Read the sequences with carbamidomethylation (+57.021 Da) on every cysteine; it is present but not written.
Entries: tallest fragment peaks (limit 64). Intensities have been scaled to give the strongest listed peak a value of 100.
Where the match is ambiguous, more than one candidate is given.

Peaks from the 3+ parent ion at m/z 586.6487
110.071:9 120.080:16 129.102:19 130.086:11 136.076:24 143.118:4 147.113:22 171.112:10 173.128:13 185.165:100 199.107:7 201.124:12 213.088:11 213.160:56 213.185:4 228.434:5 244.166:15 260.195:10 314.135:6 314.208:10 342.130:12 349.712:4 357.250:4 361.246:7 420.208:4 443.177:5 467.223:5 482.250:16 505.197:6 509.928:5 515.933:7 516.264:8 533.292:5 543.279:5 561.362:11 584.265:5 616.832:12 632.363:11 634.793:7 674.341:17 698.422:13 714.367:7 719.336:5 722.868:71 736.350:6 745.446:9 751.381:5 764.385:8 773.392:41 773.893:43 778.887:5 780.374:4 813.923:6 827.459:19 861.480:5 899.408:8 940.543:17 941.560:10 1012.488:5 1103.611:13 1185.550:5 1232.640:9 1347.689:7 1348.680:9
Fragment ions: {"imm H": 110.071, "y1-H2O": 129.102, "y1-NH3": 130.086, "imm Y": 136.076, "y1": 147.113, "internal TP-CO": 171.112, "internal VT-CO": 173.128, "a2": 185.165, "internal TP": 199.107, "internal VT": 201.124, "internal PD": 213.088, "b2": 213.160, "y2": 260.195, "internal TPD": 314.135, "b3": 314.208, "internal PDE": 342.130, "y6++": 349.712, "y3": 361.246, "internal TPDE": 443.177, "internal LEHS": 467.223, "y12+++": 482.250, "y13+++": 515.933, "y13+++ isotope": 516.264, "y5": 561.362, "y10++": 616.832, "y11++": 674.341, "y6": 698.422, "y12-NH3++": 714.367, "y12++": 722.868, "y13-H2O++": 764.385, "y13++": 773.392, "y13++ isotope": 773.893, "y14-H2O++": 813.923, "y7": 827.459, "y8": 940.543, "y9": 1103.611, "y10": 1232.640, "y11": 1347.689}
Match: LVTPDEYLEHSLTLK (prob. 0.99)
Modifications: none; Theoretical neutral mass: 1756.9247 Da; Explained intensity: 80%; Cleavages seen: 12 of 14; Protein: Guanylate-binding protein 2 (Gbp2, Q63663); Position in protein: 193-207; Protein's organism: Rattus norvegicus; Observed mass: 1756.924 Da
Probably mixed in: IHEVPCYLIVLTDGK, charge 3, m/z 586.32; its peaks: y4 420.208, y5 533.292, y6 632.363, y7 745.446, b7 899.408, b8 1012.488

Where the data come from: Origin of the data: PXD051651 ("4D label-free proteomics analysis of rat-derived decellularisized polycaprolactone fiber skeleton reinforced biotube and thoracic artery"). Species of origin: Rattus norvegicus. Experimental condition: material: decellularized polycaprolactone fiber reinforced biotube. Digestion enzyme: trypsin. Mass spectrometer: Orbitrap Fusion. Fragmentation method: HCD.